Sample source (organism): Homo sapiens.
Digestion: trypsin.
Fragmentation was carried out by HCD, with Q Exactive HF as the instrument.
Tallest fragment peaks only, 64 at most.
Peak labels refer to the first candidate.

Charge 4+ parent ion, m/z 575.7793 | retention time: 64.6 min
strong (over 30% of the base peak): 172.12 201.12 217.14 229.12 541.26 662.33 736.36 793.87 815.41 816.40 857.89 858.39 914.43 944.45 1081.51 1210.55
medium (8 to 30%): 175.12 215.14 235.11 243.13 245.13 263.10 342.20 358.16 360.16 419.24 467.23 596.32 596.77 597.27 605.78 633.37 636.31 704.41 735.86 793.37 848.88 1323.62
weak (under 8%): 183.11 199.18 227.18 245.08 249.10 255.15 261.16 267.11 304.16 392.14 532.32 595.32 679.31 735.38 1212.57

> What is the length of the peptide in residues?
18 residues long.

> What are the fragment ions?
175.12 y1; 199.18 int. LL-CO; 201.12 int. LD-CO; 215.14 int. LE-CO; 217.14 a2; 227.18 int. LL; 229.12 int. LD; 235.11 int. DF-CO; 243.13 int. LE; 245.08 int. ED; 245.13 b2; 249.10 int. EH-H2O; 261.16 int. FL; 263.10 int. DF; 267.11 int. EH; 304.16 y2; 342.20 int. LDL; 358.16 int. LED; 360.16 b3; 392.14 int. EDF; 467.23 y3; 541.26 y8++; 595.32 y4; 596.77 y9-H2O++; 597.27 y9-NH3++; 605.78 y9++; 662.33 y10++; 735.86 y11++; 736.36 y11++ isotope; 793.37 y12++; 793.87 y12++ isotope; 815.41 y6; 848.88 y13-H2O++; 857.89 y13++; 858.39 y13++ isotope; 914.43 y14++; 944.45 y7; 1081.51 y8; 1210.55 y9; 1323.62 y10

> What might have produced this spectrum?
MLDLLEDFLEHEGYKYER (high)

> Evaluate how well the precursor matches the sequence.
Theoretical m/z = 575.7780, thus error = +2.2 ppm.

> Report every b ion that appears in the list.
b2 and b3.

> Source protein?
Chromodomain-helicase-DNA-binding protein 4 (CHD4, Q14839), residues 1078 to 1095.

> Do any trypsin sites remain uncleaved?
It contains 1, located after K15.